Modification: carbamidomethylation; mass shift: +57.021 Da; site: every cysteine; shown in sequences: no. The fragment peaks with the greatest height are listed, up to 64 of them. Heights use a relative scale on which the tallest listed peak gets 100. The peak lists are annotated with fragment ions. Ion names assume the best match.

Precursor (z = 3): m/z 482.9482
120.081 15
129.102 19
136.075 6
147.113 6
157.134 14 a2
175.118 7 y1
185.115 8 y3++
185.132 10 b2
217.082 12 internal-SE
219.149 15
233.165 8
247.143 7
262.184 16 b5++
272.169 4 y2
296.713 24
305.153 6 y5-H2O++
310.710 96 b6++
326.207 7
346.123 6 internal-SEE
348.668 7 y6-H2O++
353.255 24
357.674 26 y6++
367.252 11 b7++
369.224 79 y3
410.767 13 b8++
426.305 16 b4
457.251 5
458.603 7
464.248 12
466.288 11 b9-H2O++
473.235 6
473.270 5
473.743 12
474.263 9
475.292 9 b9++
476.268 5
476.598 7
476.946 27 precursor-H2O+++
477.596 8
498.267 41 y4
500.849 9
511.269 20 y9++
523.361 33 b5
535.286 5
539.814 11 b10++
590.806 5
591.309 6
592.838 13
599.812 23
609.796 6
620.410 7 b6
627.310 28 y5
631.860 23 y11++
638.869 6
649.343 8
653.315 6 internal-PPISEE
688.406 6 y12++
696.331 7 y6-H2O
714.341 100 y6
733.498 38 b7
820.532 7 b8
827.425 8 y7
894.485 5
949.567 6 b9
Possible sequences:
* ALKLPPISEEPPR: near certain, 99%
Elemental formula: C66H111N17O19 | Cleavages seen: 11 of 12 | Neutral mass: 1445.823 Da

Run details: Experimental condition: run type: standard. Ion dissociation was performed by HCD. The sample consists of synthetic peptides.